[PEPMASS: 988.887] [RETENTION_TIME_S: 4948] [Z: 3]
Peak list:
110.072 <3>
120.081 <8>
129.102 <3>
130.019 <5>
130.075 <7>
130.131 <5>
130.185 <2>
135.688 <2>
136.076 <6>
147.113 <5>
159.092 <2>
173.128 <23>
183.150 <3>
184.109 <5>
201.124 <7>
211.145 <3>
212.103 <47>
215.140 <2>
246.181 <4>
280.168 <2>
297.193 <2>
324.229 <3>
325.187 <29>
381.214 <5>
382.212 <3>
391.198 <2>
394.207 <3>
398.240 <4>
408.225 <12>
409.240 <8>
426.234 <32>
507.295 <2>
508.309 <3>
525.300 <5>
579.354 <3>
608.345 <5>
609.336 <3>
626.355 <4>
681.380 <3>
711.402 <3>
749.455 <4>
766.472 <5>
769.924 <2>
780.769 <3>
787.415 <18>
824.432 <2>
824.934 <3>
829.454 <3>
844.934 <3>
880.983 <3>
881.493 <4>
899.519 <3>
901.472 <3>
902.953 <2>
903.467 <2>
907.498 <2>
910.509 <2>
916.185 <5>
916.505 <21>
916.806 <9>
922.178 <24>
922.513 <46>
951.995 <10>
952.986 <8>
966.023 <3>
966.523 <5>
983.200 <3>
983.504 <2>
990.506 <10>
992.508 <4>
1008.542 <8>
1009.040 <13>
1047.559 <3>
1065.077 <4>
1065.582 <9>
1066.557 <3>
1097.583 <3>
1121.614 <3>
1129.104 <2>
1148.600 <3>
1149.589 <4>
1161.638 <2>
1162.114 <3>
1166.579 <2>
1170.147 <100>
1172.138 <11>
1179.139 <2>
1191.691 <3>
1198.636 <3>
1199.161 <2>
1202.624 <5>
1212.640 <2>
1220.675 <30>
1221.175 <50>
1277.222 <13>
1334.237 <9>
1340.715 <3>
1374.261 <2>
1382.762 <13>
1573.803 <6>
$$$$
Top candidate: SLPNLTPLLITIDPDRDTPEALAVYVK
Confidence: probable, 90%
Molecular formula: C135H222N32O42 | Monoisotopic mass: 2963.6219 Da | Intensity explained: 64% | Bonds covered: 18 of 26 | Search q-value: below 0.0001 | Observed mass: 2963.639 Da | Residues whose order the peaks leave open: S1-L2, P14-D15, R16-L22
Fragment ions: 129.102 (y1-H2O); 136.076 (Imm-Y); 147.113 (y1); 173.128 (a2); 201.124 (b2); 246.181 (y2); 280.168 (b3-H2O); 324.229 (internal PLL); 325.187 (internal LPN); 394.207 (b4-H2O); 409.240 (y3); 426.234 (internal PNLT); 507.295 (b5-H2O); 508.309 (y4); 525.300 (b5); 579.354 (y5); 608.345 (b6-H2O); 609.336 (b6-NH3); 626.355 (b6); 681.380 (y12^2); 787.415 (y14^2); 844.934 (y15^2); 901.472 (y16^2); 922.178 (y25^3); 922.513 (y25^3 13C); 951.995 (y17^2); 983.200 (precursor-NH3^3); 1008.542 (y18^2); 1009.040 (y18^2 13C); 1065.077 (y19^2); 1065.582 (y19^2 13C); 1121.614 (y20^2); 1161.638 (y21-NH3^2); 1170.147 (y21^2); 1220.675 (y22^2); 1221.175 (y22^2 13C); 1277.222 (y23^2); 1334.237 (y24^2); 1374.261 (y25-NH3^2); 1382.762 (y25^2); 1573.803 (y14)

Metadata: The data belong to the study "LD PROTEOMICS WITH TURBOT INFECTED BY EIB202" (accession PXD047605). Species: Scophthalmus maximus. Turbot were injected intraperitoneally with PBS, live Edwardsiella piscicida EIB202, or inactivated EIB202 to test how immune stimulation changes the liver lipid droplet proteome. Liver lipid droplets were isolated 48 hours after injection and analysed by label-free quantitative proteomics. Sample details: material: liver lipid droplets; time: 48 hours post-injection; treatment: PBS injection (control). Digestion protease: trypsin. The instrument was Q Exactive HF, and the fragmentation method was HCD.